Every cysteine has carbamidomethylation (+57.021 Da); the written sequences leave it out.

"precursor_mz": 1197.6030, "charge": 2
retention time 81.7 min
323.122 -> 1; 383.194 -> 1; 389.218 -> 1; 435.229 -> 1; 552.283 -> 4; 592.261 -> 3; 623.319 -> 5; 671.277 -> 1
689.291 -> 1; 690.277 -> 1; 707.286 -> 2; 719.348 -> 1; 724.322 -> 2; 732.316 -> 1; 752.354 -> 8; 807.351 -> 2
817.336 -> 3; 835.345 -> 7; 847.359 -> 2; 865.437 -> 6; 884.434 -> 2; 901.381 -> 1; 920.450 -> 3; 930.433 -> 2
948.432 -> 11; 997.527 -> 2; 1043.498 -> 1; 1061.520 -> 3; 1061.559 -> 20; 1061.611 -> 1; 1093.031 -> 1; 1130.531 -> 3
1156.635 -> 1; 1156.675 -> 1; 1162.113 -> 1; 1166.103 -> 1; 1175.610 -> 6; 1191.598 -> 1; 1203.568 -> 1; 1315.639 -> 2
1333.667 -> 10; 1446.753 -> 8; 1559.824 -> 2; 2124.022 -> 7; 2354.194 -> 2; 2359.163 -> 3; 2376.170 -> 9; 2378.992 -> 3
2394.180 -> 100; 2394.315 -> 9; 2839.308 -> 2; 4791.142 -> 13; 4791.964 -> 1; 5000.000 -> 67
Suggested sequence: TM(ox)TLEDQIISANPVLEAYGNAK
ID confidence: 0.99
Modified residues: oxidation on M2
Molecular formula: C103H168N26O37S
Error: +5.4 ppm
Intensity explained: 59%
Neutral mass: 2393.191 Da
Residues the ladder does not order: T1-E5, S10-A11, P13-V14, G19-K22
Annotated peaks:
- 389.218: y(4)
- 552.283: y(5)
- 623.319: y(6)
- 752.354: y(7)
- 865.437: y(8)
- 1061.559: y(10)
- 1175.610: y(11)
- 1333.667: y(13)
- 1446.753: y(14)
- 1559.824: y(15)
- 592.261: b(5)
- 707.286: b(6)
- 835.345: b(7)
- 948.432: b(8)
- 1061.520: b(9)
- 817.336: b(7)-H2O
- 884.434: b(8)-CH4SO
- 930.433: b(8)-H2O
- 1043.498: b(9)-H2O
- 1130.531: b(10)-H2O
- 807.351: a(7)
- 2394.180: p

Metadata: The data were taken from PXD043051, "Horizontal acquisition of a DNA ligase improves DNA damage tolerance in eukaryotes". Organism: Adineta vaga. The sample: material: whole animal soluble protein extract. Protein cleavage by trypsin. The instrument used was timsTOF Pro.